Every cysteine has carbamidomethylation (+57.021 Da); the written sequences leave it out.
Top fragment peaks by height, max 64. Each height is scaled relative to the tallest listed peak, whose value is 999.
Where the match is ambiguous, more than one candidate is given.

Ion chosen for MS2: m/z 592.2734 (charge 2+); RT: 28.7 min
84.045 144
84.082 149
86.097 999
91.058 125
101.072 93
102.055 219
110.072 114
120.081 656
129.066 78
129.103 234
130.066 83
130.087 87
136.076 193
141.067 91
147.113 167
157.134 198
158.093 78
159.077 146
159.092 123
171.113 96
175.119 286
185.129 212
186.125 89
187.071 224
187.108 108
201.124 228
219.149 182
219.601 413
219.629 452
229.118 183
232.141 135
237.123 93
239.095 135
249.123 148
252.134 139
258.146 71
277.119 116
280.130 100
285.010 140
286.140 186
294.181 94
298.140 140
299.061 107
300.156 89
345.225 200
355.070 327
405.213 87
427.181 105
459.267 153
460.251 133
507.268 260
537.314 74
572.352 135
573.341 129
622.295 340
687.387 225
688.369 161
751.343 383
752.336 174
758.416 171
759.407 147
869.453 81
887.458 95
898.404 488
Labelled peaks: 175.119 = y1+; 232.141 = y2+; 507.268 = y4+; 622.295 = y5+; 751.343 = y6+; 898.404 = y7+; 187.071 = b2+; 286.140 = b3+; 158.093 = y1-NH3+; 159.077 = a2+; 258.146 = a3+; 84.045 = imm. E-H2O; 101.072 = imm. Q; 102.055 = imm. E; 120.081 = imm. F
Shortlist:
1. ADVFEDFQGR (99%)
Modifications: none
Formula: C52H74N14O18
Monoisotopic mass: 1182.5306 Da
Precursor mass error: +1.4 ppm
Explained intensity: 31%
Bonds covered: 7 of 9
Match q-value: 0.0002
Precursor neutral mass: 1182.532 Da
Order not shown by the fragments: A1-D2, F7-Q8

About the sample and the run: The sample is from Toxoplasma gondii RH. Digest: trypsin. Fragmentation: HCD; instrument: Q Exactive HF.